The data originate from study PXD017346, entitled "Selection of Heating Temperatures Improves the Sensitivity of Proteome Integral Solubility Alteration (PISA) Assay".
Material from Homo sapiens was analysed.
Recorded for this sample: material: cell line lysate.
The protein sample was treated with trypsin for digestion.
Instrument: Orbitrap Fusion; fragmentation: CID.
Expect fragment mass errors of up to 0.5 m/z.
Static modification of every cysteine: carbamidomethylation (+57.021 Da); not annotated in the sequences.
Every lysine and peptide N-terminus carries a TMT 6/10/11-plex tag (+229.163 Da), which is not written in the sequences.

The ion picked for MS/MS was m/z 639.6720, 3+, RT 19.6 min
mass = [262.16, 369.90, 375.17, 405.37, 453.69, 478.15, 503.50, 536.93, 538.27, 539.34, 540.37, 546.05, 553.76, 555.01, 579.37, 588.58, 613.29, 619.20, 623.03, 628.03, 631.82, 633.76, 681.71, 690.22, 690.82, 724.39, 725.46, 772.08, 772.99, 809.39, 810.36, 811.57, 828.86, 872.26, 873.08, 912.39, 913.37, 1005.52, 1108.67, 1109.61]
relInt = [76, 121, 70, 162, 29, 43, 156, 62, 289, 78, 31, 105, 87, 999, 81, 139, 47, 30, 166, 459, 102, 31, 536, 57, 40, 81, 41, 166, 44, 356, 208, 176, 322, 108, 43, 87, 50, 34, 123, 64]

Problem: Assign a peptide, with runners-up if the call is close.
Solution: TM[+15.9949]YPAPVTSSVYLSR
Confidence: secure

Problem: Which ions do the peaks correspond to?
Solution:
y2 262.16
b4^2 369.90
y3 375.17
b5^2 405.37
b6^2 453.69
b2 478.15
b7^2 503.50
y4 538.27
y4+i 539.34
b8^2 553.76
y10^2 555.01
b9-H2O^2 588.58
a3 613.29
b10-H2O^2 631.82
precursor-H2O^3 633.76
b11-H2O^2 681.71
b11^2 690.22
y6 724.39
y6+i 725.46
b12^2 772.08
b5 809.39
b5+i 810.36
b13^2 828.86
b14^2 872.26
y8 912.39
y8+i 913.37
b7 1005.52
y10 1108.67
y10+i 1109.61

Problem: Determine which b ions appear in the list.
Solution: b2, b4, b5, b6, b7, b8, b11, b12, b13 and b14.

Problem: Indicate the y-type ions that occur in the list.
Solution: y2, y3, y4, y6, y8 and y10.